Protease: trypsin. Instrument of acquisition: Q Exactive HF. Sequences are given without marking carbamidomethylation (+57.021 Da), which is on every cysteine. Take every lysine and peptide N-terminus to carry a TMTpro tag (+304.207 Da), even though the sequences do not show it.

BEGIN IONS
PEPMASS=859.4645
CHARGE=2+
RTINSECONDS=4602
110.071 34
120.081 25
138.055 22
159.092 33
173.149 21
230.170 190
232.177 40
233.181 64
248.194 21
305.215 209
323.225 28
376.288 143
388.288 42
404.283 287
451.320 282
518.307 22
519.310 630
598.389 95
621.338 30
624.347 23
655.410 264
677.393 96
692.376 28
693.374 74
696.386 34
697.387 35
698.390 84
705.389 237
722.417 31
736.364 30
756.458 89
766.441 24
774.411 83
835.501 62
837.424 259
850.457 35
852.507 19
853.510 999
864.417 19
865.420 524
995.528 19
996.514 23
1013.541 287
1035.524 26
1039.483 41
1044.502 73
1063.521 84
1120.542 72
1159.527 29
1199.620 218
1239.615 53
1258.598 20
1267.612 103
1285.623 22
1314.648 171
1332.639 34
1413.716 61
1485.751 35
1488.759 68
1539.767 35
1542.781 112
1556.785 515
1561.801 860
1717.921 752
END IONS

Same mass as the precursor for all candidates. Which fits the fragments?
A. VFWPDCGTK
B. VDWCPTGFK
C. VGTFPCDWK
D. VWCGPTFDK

VDWCPTGFK (B).

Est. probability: 99%
Ion assignments:
* 120.081 = imm F
* 159.092 = imm W
* 305.215 = cleaved tag
* 376.288 = a1
* 404.283 = b1
* 451.320 = y1
* 519.310 = b2
* 598.389 = y2
* 655.410 = y3
* 677.393 = a3
* 705.389 = b3
* 756.458 = y4
* 835.501 = y5-H2O
* 837.424 = a4
* 850.457 = precursor-H2O^2+
* 853.510 = y5
* 865.420 = b4
* 995.528 = y6-H2O
* 996.514 = y6-NH3
* 1013.541 = y6
* 1035.524 = a6
* 1063.521 = b6
* 1120.542 = b7
* 1199.620 = y7
* 1239.615 = a8
* 1267.612 = b8
* 1314.648 = y8
* 1717.921 = precursor